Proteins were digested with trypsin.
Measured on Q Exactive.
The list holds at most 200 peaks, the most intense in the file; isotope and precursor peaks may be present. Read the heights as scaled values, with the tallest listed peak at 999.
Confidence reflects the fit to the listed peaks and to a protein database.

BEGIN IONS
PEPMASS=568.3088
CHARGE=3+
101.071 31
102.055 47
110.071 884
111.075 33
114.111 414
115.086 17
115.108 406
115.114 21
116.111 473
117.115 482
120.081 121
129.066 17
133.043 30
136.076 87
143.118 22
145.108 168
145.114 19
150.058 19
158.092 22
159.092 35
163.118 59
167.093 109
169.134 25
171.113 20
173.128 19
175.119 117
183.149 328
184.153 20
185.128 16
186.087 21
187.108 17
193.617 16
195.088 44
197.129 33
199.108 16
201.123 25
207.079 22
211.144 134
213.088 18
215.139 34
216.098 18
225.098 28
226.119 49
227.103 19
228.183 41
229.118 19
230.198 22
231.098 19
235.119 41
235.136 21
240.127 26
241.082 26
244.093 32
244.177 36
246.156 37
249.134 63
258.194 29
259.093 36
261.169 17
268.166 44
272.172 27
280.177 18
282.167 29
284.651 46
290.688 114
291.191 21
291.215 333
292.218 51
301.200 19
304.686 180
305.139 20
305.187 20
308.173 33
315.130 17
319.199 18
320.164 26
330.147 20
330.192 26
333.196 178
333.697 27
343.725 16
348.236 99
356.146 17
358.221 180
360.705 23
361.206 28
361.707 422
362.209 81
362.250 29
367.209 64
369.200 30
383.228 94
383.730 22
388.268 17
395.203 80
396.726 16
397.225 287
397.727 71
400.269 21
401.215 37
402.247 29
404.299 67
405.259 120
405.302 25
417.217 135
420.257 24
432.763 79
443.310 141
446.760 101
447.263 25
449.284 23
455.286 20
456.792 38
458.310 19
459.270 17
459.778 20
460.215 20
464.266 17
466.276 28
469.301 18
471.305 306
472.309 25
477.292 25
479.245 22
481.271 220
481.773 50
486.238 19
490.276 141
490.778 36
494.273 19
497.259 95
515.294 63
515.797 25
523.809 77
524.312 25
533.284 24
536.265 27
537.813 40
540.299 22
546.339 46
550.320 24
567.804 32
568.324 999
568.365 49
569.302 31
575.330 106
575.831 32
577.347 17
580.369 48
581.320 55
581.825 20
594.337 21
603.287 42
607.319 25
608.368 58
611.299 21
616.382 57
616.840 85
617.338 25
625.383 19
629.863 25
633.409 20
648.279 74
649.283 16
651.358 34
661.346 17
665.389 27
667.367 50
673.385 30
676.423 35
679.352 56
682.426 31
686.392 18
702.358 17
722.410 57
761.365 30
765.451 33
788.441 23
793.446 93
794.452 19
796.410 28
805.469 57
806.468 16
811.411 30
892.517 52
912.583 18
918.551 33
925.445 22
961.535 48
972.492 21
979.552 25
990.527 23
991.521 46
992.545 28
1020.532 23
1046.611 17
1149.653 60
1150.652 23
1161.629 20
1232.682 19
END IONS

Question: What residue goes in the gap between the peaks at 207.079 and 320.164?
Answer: Between the peaks lies a gap of 113.085, matching leucine or isoleucine (L/I), for which the residue mass is 113.084.

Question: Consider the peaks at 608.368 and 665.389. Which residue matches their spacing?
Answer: The gap amounts to 57.021; the matching residue is glycine (G) at residue mass 57.021.

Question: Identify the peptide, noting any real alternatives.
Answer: [iTRAQ4plex]-VNIHGGAVSLGHPIGM (0.99)

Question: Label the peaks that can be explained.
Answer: H immonium 110.071 | reporter ion 117.115 | reporter ion 116.111 | b6 2+ 361.707 | reporter ion 114.111 | reporter ion 115.108 | internal-PI-CO 183.149 | b3 471.305 | b7 2+ 397.225 | b9-H2O 2+ 481.271 | b4 2+ 304.686 | b2 358.221 | b5 2+ 333.196 | tag ion 145.108 | b9 2+ 490.276 | a3 443.310 | y4 417.217 | internal-PI 211.144 | internal-HG-CO 167.093 | b11 2+ 575.330 | b8 2+ 446.760 | b7 793.446 | b6 2+ isotope 362.209 | internal-SLGH 395.203 | b7 2+ isotope 397.727 | b11 1149.653 | b4 608.368 | b6 722.410 | b8 892.517 | b9-H2O 2+ isotope 481.773 | a4 580.369 | b9-H2O 961.535 | internal-HG 195.088 | internal-PIG 268.166 | internal-HP 235.119 | b10-H2O 2+ 537.813 | b9 2+ isotope 490.778 | b1 244.177 | internal-IHG 308.173 | H immonium isotope 111.075 | a7 765.451 | b11 2+ isotope 575.831 | internal-GA-CO 101.071 | y8 811.411 | b5 2+ isotope 333.697 | b5 665.389 | y3 320.164 | b3 isotope 472.309 | b8 2+ isotope 447.263 | b9 979.552 | internal-SL 201.123 | y11-H2O 1020.532 | b11 isotope 1150.652 | y2 207.079 | internal-AV-CO 143.118 | reporter ion 115.114 | internal-GGA 186.087 | y6 611.299 | b4 2+ isotope 305.187 | internal-PI-CO isotope 184.153 | internal-AV 171.113 | y1 150.058 | internal-SL-CO 173.128 | b7 isotope 794.452 | internal-GA 129.066 | internal-VS 187.108

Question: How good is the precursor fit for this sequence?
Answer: We calculate m/z 568.3108, so the error is -3.6 ppm.